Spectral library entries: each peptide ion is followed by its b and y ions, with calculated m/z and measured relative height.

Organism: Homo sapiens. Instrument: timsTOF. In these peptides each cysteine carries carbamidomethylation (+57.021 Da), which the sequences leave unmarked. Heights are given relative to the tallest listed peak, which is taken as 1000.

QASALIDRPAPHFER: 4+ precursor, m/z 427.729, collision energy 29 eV
378.69:542 y6++
451.23:566 y3+
512.28:394 b10++
562.78:852 y9++
588.29:931 y4+
619.33:507 y10++
675.87:1000 y11++
685.34:261 y5+
702.87:424 b13++
711.39:522 y12++
754.90:325 y13++
756.38:271 y6+
853.43:266 y7+

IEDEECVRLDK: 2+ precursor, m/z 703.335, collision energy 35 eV
243.13:455 b2+
358.16:425 b3+
531.32:1000 y4+
616.25:985 b5+
630.39:433 y5+
776.28:313 b6+
790.42:239 y6+
875.35:463 b7+
919.47:418 y7+
1031.45:381 b8+
1048.51:239 y8+
1144.53:246 b9+
1163.54:589 y9+
1292.58:269 y10+

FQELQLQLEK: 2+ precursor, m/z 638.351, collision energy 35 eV
276.13:1000 b2+
389.24:248 y3+
405.18:183 b3+
517.30:176 y4+
518.26:269 b4+
630.38:290 y5+
758.44:172 y6+
759.40:231 b6+
871.52:234 y7+
887.46:65 b7+
1000.55:321 b8+
1000.57:190 y8+
1128.63:103 y9+

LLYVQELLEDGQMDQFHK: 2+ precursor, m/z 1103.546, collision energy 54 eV
227.18:583 b2+
284.17:456 y2+
390.24:1000 b3+
431.24:437 y3+
489.31:573 b4+
559.30:476 y4+
674.33:223 y5+
746.41:806 b6+
805.37:670 y6+
859.49:718 b7+
933.42:466 y7+
972.58:417 b8+
990.45:379 y8+
1105.47:359 y9+
1216.65:903 b10+
1234.52:466 y10+
1347.60:340 y11+
1460.68:699 y12+

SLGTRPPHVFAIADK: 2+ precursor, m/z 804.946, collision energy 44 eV
333.18:765 y3+
446.26:633 y4+
515.29:1000 b5+
517.30:286 y5+
664.37:786 y6+
846.46:428 b8+
945.53:367 b9+
1094.60:112 y10+
1408.77:204 y13+

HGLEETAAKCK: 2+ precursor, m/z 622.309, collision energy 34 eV
195.09:1000 b2+
308.17:273 b3+
667.30:280 b6+
807.40:807 y7+
809.38:633 b8+
936.45:533 y8+
937.47:427 b9+
1049.53:420 y9+
1097.50:353 b10+

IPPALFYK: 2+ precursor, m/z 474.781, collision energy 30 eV
211.14:416 b2+
310.18:422 y2+
457.24:355 y3+
492.32:1000 b5+
639.39:626 b6+
641.37:301 y5+
738.42:145 y6+
802.45:506 b7+
835.47:241 y7+

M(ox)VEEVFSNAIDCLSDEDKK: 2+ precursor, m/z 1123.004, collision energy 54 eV
376.15:721 b3+
505.20:1000 b4+
519.28:803 y4+
604.26:656 b5+
721.34:328 y6+
751.33:885 b6+
994.45:492 y8+
1023.45:558 b9+
1407.64:738 y12+

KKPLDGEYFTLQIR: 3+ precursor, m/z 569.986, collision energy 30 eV
257.20:120 b2+
288.20:123 y2+
354.25:77 b3+
389.23:171 y6++
416.26:451 y3+
466.25:177 b8++
467.33:48 b4+
529.35:439 y4+
539.78:120 b9++
582.36:65 b5+
590.31:110 b10++
630.39:1000 y5+
639.38:18 b6+
646.85:102 b11++
726.38:134 y12++
768.43:206 b7+
777.46:522 y6+
790.43:104 y13++
931.49:224 b8+
940.53:83 y7+
1069.57:15 y8+
1078.56:120 b9+
1126.59:123 y9+
1179.60:44 b10+
1241.62:53 y10+